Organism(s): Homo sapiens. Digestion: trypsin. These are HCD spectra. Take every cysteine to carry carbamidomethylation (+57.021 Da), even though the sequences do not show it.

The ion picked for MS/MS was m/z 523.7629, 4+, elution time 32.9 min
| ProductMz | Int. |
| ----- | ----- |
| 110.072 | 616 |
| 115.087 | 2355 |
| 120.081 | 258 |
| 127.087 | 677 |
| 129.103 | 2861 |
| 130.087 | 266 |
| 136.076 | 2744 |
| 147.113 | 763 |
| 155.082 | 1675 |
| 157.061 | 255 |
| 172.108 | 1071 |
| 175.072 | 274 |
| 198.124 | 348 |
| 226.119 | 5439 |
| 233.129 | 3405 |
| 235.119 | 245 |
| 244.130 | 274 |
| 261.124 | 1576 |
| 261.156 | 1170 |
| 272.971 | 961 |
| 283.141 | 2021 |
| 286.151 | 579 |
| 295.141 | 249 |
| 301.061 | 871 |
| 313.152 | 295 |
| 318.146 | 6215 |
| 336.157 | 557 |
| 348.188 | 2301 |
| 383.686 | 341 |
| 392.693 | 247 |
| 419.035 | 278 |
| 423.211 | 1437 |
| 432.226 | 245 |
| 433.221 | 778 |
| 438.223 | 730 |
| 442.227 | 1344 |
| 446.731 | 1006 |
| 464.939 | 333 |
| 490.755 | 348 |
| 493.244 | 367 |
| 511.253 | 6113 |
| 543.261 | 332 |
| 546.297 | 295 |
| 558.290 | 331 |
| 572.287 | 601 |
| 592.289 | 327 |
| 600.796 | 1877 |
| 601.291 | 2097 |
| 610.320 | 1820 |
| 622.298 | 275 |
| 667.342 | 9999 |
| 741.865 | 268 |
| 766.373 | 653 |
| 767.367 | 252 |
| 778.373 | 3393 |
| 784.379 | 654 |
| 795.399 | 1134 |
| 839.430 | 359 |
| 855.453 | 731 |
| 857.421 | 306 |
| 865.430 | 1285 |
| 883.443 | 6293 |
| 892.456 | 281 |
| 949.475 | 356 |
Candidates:
1. ERHPYTVPYGPQGVYSNK: 0.99
PTMs: none; Elemental formula: C95H138N26O28; Calculated mass: 2091.0174 Da; Mass error: +2.4 ppm; Intensity explained: 87%; Cleavages seen: 14 of 17; Taxon: Homo sapiens
Annotation:
147.113	y1
261.156	y2
348.188	y3
511.253	y4
610.320	y5
667.342	y6
795.399	y7
892.456	y8
446.731	y8²⁺
949.475	y9
286.151	b2
423.211	b3
784.379	b6
392.693	b6²⁺
883.443	b7
442.227	b7²⁺
490.755	b8²⁺
572.287	b9²⁺
600.796	b10²⁺
433.221	b11³⁺
741.865	b13²⁺
129.103	y1-H2O
130.087	y1-NH3
244.130	y2-NH3
493.244	y4-H2O
778.373	y7-NH3
438.223	y8-NH3²⁺
766.373	b6-H2O
383.686	b6-H2O²⁺
865.430	b7-H2O
592.289	b10-NH3²⁺
855.453	a7
127.087	internal-GP-CO
155.082	internal-GP
198.124	internal-PQ-CO
226.119	internal-PQ
233.129	internal-PY-CO
235.119	internal-HP
261.124	internal-PY
283.141	internal-GPQ
318.146	internal-PYG
543.261	internal-PYGPQ
558.290	internal-PYTVP
110.072	H immonium
136.076	Y immonium